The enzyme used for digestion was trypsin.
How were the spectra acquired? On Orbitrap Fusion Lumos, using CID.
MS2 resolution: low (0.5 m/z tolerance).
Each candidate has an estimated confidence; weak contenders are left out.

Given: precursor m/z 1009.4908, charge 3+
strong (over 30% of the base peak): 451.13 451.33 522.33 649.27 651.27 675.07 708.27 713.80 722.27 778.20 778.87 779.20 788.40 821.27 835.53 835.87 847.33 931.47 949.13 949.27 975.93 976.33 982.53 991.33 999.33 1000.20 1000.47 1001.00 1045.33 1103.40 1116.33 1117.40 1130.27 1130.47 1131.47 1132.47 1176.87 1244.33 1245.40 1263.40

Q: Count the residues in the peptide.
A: Length: 21 residues.

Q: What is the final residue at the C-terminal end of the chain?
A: Arginine [R].

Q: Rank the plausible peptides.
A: [TMTpro]-K[Glutaryl]EQQNAFYEILNMPNLNEEQR
Confidence: 0.90

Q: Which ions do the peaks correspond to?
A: 675.07 -> y5, 778.87 -> b9++, 788.40 -> y6, 835.53 -> b10++, 949.13 -> b12++, 991.33 -> y16++, 999.33 -> y8, 1000.20 -> y8 isotope, 1130.47 -> y9, 1176.87 -> b16++, 1244.33 -> y10, 1245.40 -> y10 isotope

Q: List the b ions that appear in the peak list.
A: b9, b10, b12 and b16.

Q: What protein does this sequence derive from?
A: Immunoglobulin G-binding protein A (spa, P38507, Staphylococcus aureus), residues 160 to 180.

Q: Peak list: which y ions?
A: y5, y6, y8, y9, y10 and y16.

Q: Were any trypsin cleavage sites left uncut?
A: No missed sites.